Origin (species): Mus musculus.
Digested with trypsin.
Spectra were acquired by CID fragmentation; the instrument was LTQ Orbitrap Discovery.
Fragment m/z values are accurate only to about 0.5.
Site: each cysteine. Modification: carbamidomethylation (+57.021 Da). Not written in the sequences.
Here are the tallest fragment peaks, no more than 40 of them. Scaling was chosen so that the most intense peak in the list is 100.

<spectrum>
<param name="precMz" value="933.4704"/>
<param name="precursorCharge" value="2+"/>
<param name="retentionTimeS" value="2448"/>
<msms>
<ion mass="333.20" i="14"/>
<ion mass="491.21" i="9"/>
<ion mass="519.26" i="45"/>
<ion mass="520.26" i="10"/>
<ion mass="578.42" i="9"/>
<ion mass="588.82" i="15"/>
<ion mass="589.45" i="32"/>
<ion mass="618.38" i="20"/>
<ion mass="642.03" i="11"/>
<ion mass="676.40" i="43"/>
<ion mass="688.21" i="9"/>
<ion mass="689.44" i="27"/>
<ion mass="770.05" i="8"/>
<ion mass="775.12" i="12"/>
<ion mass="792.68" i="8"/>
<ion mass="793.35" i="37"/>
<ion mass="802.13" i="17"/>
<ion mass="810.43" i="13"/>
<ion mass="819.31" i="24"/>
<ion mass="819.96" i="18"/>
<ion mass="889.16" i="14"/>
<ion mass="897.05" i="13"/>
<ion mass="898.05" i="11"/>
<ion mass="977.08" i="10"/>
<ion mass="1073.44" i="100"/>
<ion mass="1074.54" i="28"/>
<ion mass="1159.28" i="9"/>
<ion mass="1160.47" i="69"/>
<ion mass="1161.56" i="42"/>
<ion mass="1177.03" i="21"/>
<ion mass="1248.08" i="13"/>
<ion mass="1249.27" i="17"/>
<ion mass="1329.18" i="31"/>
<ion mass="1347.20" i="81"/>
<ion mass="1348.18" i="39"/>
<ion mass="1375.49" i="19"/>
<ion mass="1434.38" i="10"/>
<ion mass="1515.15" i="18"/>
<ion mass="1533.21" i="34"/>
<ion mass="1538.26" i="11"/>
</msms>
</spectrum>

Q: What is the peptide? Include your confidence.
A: DIVM(+31.99)SQSPSSLAVSVGEK
Probability: 90%
Alternatives: nothing close

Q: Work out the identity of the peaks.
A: {"y(3)": 333.20, "b(4)": 491.21, "y(5)": 519.26, "y(5) isotope": 520.26, "y(6)": 618.38, "b(6)-18 or y(14)^2+": 688.21, "y(7)": 689.44, "y(15)^2+": 770.05, "b(7)-18": 775.12, "b(7)": 793.35, "y(8)": 802.13, "y(16)-18^2+": 810.43, "y(16)^2+": 819.31, "y(9)": 889.16, "b(9)": 977.08, "y(11)": 1073.44, "y(11) isotope": 1074.54, "b(11)-18": 1159.28, "y(12)": 1160.47, "y(12) isotope": 1161.56, "y(14)": 1375.49, "b(14)": 1434.38}

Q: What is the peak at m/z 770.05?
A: m/z 770.05 = y(15)^2+; the last 15 residues (MSQSPSSLAVSVGEK), charge 2+.

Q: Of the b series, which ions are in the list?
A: b4, b7, b9 and b14.

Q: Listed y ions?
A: y3, y5, y6, y7, y8, y9, y11, y12, y14, y15 and y16.